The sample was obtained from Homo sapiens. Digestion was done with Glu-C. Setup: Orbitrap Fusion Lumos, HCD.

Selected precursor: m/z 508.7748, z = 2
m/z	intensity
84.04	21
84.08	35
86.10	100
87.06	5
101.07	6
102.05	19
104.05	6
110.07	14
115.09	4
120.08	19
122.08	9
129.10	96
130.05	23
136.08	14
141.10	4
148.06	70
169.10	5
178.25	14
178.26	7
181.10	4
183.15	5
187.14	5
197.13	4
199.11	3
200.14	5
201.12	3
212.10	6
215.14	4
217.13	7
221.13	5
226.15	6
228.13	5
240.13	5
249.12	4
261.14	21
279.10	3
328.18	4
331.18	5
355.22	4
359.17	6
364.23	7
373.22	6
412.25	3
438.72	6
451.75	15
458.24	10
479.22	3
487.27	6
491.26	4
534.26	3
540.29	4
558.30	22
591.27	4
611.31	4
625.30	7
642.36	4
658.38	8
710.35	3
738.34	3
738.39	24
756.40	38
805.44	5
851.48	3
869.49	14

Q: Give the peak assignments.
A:
ion	m/z
imm(L/I)	86.10
y(1)	148.06
b(8)	756.40
imm(K-NH3)	84.08
b(8)-H2O	738.39
y(1)-H2O	130.05
b(6)	558.30
y(2)	261.14
imm(E-H2O)	84.04
imm(F)	120.08
imm(E)	102.05
y(8)++	451.75
b(9)	869.49
y(6)	658.38
b(3)	212.10
b(4)	359.17
b(5)	487.27
int(PFK)	373.22
a(4)	331.18
a(2)	87.06
y(7)	805.44
int(KA)	200.14
int(AP)	169.10
int(TI-CO)	187.14
int(TI-H2O)	197.13
int(TI)	215.14
int(AP-CO)	141.10
b(7)++	328.18
int(PT-H2O)	181.10
int(PFKAPT)	642.36
b(6)-H2O	540.29
b(9)-H2O	851.48
int(PT)	199.11

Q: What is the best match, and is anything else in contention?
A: GGPFKAPTIE (confidence 99%)